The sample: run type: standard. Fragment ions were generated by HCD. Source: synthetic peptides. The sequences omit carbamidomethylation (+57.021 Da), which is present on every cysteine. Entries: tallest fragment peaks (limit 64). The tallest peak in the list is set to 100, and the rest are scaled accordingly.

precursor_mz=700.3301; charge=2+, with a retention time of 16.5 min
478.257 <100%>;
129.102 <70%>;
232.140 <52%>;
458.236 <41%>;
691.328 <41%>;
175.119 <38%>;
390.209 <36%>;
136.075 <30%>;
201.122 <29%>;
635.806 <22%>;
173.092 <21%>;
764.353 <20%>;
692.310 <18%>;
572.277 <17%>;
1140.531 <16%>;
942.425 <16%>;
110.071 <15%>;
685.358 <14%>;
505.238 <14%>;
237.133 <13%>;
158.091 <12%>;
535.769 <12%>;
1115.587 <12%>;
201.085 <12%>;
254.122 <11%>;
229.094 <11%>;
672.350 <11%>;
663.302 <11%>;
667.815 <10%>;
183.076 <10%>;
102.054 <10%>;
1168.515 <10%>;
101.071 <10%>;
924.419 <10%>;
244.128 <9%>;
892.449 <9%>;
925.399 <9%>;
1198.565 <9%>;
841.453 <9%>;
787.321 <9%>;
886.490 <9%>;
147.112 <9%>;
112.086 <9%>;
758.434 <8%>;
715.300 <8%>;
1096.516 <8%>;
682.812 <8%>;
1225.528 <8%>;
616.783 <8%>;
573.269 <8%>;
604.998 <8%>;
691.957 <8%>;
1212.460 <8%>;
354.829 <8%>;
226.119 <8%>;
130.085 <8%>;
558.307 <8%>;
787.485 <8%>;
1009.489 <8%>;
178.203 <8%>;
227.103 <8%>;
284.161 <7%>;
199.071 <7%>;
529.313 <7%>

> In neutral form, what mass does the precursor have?
Take the m/z, subtract 1.00728, multiply what remains by 2, and you get 1398.646 Da.

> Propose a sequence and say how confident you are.
1. EAEDNRLNPEGR - 0.99

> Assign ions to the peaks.
- a1, 102.054
- immonium R-NH3, 112.086
- y1-NH3, 158.091
- a2, 173.092
- y1, 175.119
- b2-H2O, 183.076
- b2, 201.085
- int PE, 227.103
- y2, 232.140
- y4, 458.236
- y8²⁺, 478.257
- y9²⁺, 535.769
- y5, 572.277
- y11²⁺, 635.806
- y6, 685.358
- p-H2O²⁺, 691.328
- b6, 715.300
- y7, 841.453
- b8-H2O, 924.419
- b8-NH3, 925.399
- b8, 942.425
- a10, 1140.531
- b10, 1168.515
- b11, 1225.528